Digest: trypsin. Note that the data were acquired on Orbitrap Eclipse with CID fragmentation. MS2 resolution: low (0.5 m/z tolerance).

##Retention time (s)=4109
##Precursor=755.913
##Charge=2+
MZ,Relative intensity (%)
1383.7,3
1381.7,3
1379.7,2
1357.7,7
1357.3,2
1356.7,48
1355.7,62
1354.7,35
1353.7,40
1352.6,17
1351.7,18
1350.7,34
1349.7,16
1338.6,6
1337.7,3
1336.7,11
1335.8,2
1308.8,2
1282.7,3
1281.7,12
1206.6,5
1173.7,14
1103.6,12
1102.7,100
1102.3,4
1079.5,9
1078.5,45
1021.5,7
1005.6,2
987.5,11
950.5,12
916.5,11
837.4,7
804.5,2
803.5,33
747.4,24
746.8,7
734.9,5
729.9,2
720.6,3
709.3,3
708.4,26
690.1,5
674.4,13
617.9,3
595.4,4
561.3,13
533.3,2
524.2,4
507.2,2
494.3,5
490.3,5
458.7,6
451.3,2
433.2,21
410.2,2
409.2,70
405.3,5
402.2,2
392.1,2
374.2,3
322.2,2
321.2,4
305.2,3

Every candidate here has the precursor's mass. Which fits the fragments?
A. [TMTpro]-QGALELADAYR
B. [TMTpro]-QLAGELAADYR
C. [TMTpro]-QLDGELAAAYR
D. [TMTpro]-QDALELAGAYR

A, [TMTpro]-QGALELADAYR. Looking at matched b and y ions, we get 18 for A, 13 for B, 6 for C and 6 for D.

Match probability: 99%
Peak annotations:
ion	m/z
b8	1102.7
y3	409.2
y10	1078.5
b5	803.5
y6	708.4
b1	433.2
b9	1173.7
b3	561.3
b4	674.4
b8 iso1	1103.6
y8	950.5
b7	987.5
b6	916.5
b10	1336.7
y10 iso1	1079.5
y7	837.4
precursor-H2O(2+)	746.8
y9	1021.5
a1	405.3
b2	490.3
y2-NH3	321.2
y5	595.4
y4	524.2
b10 iso1	1337.7
y6 iso1	709.3
y4-NH3	507.2
y3 iso1	410.2
b5 iso1	804.5
a3	533.3